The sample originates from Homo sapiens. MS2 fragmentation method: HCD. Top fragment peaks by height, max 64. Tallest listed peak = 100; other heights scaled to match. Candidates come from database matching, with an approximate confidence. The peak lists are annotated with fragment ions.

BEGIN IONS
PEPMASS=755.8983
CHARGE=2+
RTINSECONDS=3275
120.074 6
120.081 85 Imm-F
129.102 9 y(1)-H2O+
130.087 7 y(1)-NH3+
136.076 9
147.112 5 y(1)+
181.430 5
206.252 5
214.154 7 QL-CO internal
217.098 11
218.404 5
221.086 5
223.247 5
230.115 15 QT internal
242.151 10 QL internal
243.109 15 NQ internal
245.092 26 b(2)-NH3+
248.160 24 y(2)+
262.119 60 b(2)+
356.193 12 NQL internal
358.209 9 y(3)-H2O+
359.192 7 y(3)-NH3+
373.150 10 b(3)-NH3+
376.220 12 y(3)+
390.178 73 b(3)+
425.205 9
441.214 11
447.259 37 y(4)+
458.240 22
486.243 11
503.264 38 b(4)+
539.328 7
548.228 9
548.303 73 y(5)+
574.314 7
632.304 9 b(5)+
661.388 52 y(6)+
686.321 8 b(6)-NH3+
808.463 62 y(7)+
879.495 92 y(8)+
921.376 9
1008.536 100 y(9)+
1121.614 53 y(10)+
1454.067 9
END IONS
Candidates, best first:
1) FNQLEAFLTAQTK (prob. 0.99)
Formula: C69H107N17O21 | Calculated mass: 1509.7827 Da | Share of listed intensity explained: 86% | Backbone bonds with an ion: 11 of 12 | Protein's organism: Homo sapiens | Order not fixed by the main ion series: F1-N2